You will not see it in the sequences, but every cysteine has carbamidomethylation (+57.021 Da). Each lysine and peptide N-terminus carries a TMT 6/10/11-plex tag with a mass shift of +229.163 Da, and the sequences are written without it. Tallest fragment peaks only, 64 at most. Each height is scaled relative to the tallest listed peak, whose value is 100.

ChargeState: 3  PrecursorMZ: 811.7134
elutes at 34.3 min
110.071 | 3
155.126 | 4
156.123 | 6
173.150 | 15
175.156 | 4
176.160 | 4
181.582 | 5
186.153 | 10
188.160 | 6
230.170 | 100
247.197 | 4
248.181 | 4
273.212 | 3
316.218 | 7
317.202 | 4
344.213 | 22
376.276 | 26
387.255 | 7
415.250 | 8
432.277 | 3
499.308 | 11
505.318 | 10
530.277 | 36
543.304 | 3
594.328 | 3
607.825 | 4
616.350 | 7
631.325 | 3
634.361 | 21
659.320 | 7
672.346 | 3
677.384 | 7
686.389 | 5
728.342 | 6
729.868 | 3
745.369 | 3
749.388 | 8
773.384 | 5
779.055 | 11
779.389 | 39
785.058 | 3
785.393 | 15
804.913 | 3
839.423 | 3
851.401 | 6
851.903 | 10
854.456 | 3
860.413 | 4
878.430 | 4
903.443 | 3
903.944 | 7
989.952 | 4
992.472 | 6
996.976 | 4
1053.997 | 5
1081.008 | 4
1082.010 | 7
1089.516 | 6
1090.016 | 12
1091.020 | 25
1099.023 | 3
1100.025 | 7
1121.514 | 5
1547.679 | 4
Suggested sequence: NADES(ph)KEENEDEEK
Conf.: very high, 99%
Competing matches: none
Mods: phosphorylation on S5
Molecular formula: C88[13C]12H161N21[15N]3O43P
Matched intensity: 56%
Bonds covered: 11 of 13
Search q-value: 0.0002
Protein match: Heat shock protein 90 (PF3D7_0708400, Q8IC05)
Residues: 248-261
Precursor neutral mass: 2432.118 Da
Order not fixed by the main ion series: S5-E7
Matched peaks: 230.170 [intact tag], 316.218 [a1+], 344.213 [b1+], 376.276 [y1+], 387.255 [a2+], 415.250 [b2+], 505.318 [y2+], 530.277 [b3+], 543.304 [b6-H3PO4++], 607.825 [b7-H3PO4++], 616.350 [y3-H2O+], 631.325 [a4+], 634.361 [y3+], 659.320 [b4+], 672.346 [b8-H3PO4++], 728.342 [b5-H3PO4+], 749.388 [y4+], 779.055 [precursor-H3PO4+++], 851.401 [b11-H3PO4++], 851.903 [b11-H3PO4++ isotope], 860.413 [y5-H2O+], 878.430 [y5+], 903.443 [y11-H3PO4++], 903.944 [y11-H3PO4++ isotope], 992.472 [y6+], 1121.514 [y7+]

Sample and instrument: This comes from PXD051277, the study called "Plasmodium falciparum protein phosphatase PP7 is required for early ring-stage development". Taxon: Plasmodium falciparum 3D7. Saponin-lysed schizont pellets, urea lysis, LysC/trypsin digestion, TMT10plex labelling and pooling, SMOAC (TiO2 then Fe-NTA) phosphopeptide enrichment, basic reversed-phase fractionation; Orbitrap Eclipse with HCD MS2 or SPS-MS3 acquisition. Digestion protease: trypsin. The measurements used Orbitrap Eclipse as the mass spectrometer and HCD for fragmentation.